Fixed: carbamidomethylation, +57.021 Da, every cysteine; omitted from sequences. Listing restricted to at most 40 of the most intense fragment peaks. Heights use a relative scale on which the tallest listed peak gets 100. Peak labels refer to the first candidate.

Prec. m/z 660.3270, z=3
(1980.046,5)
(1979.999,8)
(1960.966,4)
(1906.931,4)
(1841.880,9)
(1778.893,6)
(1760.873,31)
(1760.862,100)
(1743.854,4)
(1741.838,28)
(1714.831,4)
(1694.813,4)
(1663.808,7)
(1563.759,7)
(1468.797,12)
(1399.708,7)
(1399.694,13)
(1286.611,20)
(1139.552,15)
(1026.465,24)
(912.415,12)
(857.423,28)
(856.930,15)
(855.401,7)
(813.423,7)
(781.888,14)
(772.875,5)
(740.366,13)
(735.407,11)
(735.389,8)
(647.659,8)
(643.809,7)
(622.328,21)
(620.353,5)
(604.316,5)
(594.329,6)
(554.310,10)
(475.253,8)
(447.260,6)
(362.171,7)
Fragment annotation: [(362.171, "y6-NH3++"), (475.253, "int(PTYL)"), (554.310, "y4"), (622.328, "int(PTYLF)"), (643.809, "y11++"), (735.407, "int(PTYLFI)"), (740.366, "y6"), (772.875, "y13-H2O++"), (781.888, "y13++"), (855.401, "y7"), (912.415, "y8"), (1026.465, "y9"), (1139.552, "y10"), (1286.611, "y11"), (1399.694, "y12"), (1663.808, "y14"), (1743.854, "y15-NH3"), (1760.862, "y15")]
Top candidate: AFPTYLFINGDGEEIHR (confidence 99%)
Formula: C91H131N23O27 | Mass error: +0.4 ppm | Bond coverage: 11 of 16 | Stretches of unproven order: A1-F2, G12-E13, E14-R17

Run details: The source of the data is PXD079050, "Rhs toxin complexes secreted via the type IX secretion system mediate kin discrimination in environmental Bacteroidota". Species sampled: Chryseobacterium nematophagum. Sample details: material: culture supernatant (secreted proteins); time: overnight culture; extract: TCA precipitation. The proteins had been digested by trypsin. The measurements were made on timsTOF HT.